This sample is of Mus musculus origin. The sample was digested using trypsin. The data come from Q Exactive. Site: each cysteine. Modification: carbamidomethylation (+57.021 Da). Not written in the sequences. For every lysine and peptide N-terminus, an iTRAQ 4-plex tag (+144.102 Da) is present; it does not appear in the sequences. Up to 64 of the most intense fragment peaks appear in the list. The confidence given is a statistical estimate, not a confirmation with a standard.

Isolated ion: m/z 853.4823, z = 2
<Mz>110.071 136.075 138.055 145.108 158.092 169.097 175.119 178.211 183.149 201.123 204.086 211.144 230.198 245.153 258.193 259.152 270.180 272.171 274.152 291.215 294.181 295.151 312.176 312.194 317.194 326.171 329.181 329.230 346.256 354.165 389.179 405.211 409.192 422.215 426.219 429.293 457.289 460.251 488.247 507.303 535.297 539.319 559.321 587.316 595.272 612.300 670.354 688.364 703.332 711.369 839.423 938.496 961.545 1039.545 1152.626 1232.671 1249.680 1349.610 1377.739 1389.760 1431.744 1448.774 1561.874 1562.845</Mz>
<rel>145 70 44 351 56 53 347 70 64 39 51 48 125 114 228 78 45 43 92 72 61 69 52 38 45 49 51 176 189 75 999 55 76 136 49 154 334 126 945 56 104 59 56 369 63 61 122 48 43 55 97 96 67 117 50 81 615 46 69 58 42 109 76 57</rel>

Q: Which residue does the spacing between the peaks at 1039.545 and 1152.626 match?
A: Observed difference: 113.081. Matching residue: leucine or isoleucine (L/I). Residue mass: 113.084.

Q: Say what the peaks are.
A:
imm H: 110.071
cleaved tag: 145.108
y1-NH3: 158.092
y1: 175.119
a1: 230.198
b1: 258.193
internal PIT-H2O: 294.181
y2-NH3: 295.151
y2: 312.176
internal PIT: 312.194
internal TVQ: 329.181
b2: 329.230
y3-NH3: 409.192
y3: 426.219
a3: 429.293
b3: 457.289
internal PITVQ: 539.319
y4-NH3: 595.272
y4: 612.300
y5: 711.369
y6: 839.423
y7: 938.496
y8: 1039.545
y9: 1152.626
y10: 1249.680
y11: 1377.739
y12-NH3: 1431.744
y12: 1448.774

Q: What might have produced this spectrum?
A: LAQPITVQVWNHR
Assignment confidence: 99%
Competing matches: -

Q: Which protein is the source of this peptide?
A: Calpain-5 (Capn5, O08688), residues 573 to 585.